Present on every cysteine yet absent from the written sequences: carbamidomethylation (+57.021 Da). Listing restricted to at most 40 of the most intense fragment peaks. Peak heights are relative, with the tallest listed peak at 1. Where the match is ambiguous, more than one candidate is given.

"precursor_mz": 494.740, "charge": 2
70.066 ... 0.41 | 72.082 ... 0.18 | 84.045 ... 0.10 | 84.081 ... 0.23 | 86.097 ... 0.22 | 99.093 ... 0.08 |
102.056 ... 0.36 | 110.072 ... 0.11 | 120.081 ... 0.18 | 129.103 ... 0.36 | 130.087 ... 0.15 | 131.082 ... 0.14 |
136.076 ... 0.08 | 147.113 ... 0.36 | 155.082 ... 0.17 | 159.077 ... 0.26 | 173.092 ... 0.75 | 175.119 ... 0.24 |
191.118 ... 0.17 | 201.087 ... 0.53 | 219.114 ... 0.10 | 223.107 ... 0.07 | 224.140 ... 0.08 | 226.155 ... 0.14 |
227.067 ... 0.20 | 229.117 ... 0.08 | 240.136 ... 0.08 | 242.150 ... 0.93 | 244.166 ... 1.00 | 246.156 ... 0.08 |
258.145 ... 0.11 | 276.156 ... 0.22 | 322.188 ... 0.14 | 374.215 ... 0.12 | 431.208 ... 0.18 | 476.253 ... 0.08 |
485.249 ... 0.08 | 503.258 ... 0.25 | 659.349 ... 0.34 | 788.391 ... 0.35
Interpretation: AEEGVEQAR (secure, 99%)
Modified residues: none
Molecular formula: C39H65N13O17
Explained intensity: 35%
Cleavages seen: 6 of 8
Protein: cysteine desulfurase (nfs-1, O61741)
Taxon: Caenorhabditis elegans
Order not fixed by the main ion series: A1-E2, G4-V5
Fragment ions:
70.066 ... 0.41 = n/a | 72.082 ... 0.18 = immonium V | 84.045 ... 0.10 = immonium E-H2O | 84.081 ... 0.23 = n/a | 86.097 ... 0.22 = n/a | 99.093 ... 0.08 = n/a |
102.056 ... 0.36 = immonium E | 110.072 ... 0.11 = n/a | 120.081 ... 0.18 = n/a | 129.103 ... 0.36 = n/a | 130.087 ... 0.15 = n/a | 131.082 ... 0.14 = n/a |
136.076 ... 0.08 = n/a | 147.113 ... 0.36 = n/a | 155.082 ... 0.17 = n/a | 159.077 ... 0.26 = n/a | 173.092 ... 0.75 = a2 | 175.119 ... 0.24 = y1 |
191.118 ... 0.17 = n/a | 201.087 ... 0.53 = b2 | 219.114 ... 0.10 = n/a | 223.107 ... 0.07 = n/a | 224.140 ... 0.08 = n/a | 226.155 ... 0.14 = n/a |
227.067 ... 0.20 = n/a | 229.117 ... 0.08 = n/a | 240.136 ... 0.08 = n/a | 242.150 ... 0.93 = n/a | 244.166 ... 1.00 = n/a | 246.156 ... 0.08 = y2 |
258.145 ... 0.11 = n/a | 276.156 ... 0.22 = n/a | 322.188 ... 0.14 = n/a | 374.215 ... 0.12 = y3 | 431.208 ... 0.18 = n/a | 476.253 ... 0.08 = n/a |
485.249 ... 0.08 = y4-H2O | 503.258 ... 0.25 = y4 | 659.349 ... 0.34 = y6 | 788.391 ... 0.35 = y7

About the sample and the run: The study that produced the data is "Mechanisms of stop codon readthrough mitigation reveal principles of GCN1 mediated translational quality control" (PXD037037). Species listed for the study: Caenorhabditis elegans and Homo sapiens. The sample was digested using trypsin. Instrument used: Q Exactive HF. Fragmentation used: HCD.